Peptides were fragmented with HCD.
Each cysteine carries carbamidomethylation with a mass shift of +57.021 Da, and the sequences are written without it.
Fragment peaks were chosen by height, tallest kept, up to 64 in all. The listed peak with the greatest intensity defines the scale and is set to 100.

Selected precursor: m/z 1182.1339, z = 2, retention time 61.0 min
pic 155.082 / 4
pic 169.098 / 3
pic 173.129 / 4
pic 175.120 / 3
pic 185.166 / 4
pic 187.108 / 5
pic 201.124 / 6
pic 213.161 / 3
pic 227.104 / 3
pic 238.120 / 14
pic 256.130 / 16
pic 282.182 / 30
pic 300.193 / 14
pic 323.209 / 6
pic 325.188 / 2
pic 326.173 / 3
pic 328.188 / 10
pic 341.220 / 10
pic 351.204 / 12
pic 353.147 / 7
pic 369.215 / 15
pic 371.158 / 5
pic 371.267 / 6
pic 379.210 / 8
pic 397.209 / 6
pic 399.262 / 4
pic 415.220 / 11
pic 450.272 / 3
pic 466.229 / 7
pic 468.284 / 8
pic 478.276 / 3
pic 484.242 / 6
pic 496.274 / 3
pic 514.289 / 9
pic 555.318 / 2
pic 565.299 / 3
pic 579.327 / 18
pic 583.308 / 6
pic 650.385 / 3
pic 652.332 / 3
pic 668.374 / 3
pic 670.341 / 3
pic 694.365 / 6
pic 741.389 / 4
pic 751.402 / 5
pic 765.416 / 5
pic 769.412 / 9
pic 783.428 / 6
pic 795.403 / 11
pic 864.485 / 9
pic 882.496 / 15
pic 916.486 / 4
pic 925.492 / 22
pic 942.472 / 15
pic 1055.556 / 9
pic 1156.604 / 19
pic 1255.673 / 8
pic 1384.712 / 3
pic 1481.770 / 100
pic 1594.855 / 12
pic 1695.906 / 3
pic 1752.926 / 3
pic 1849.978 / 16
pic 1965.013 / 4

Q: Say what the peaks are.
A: internal-PG at 155.082; b2-H2O at 169.098; internal-SL-CO at 173.129; y1 at 175.120; internal-LV-CO at 185.166; b2 at 187.108; internal-SL at 201.124; internal-LV at 213.161; internal-PE at 227.104; internal-PGT-H2O at 238.120; internal-PGT at 256.130; b3-H2O at 282.182; b3 at 300.193; internal-PEV at 326.173; internal-LVD at 328.188; internal-PGTL at 369.215; internal-DPGT at 371.158; a4 at 371.267; y3 at 379.210; b4 at 399.262; internal-SLVD at 415.220; y4 at 478.276; b5-H2O at 496.274; b5 at 514.289; y5 at 579.327; y13 2+ at 741.389; b8-H2O at 751.402; b8 at 769.412; y7 at 795.403; b9-H2O at 864.485; b9 at 882.496; y17-H2O 2+ at 916.486; y17 2+ at 925.492; y8 at 942.472; y9 at 1055.556; y10 at 1156.604; y11 at 1255.673; y12 at 1384.712; y13 at 1481.770; y14 at 1594.855; y15 at 1695.906; y16 at 1752.926; y17 at 1849.978; y18 at 1965.013

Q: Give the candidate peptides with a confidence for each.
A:
  VSLVDPGTLPEVTLFTDTVGFR | very strong

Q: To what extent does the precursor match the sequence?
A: Theoretical m/z 1182.1283; mass error +4.7 ppm.

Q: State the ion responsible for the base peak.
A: m/z 1481.770 is y13: the last 13 residues (PEVTLFTDTVGFR), charge 1+.

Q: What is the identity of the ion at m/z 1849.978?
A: m/z 1849.978 is identified as y17, representing the last 17 residues (PGTLPEVTLFTDTVGFR), charge 1+.